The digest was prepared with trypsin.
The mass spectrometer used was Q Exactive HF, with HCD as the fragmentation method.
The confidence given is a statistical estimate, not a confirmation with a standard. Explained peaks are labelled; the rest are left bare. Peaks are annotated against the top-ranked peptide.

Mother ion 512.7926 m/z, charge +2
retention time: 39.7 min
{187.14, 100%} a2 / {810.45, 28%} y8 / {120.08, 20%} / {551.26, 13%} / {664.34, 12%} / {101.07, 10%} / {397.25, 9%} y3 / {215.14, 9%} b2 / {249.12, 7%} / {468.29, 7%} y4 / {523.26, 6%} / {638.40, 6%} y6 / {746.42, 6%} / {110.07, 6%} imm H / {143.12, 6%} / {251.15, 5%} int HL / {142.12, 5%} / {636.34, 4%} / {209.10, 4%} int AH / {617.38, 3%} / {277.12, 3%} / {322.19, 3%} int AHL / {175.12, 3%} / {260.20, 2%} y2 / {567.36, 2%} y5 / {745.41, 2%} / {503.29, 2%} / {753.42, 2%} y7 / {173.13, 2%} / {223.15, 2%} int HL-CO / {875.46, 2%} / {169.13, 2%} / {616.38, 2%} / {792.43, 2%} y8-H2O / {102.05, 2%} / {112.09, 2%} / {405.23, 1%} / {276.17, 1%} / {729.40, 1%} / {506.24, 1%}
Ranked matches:
#1 TIGDAVAHLK, secure
Monoisotopic mass: 1023.5713 Da
Error: -0.6 ppm
Share of listed intensity explained: 61%
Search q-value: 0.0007
Precursor neutral mass: 1023.571 Da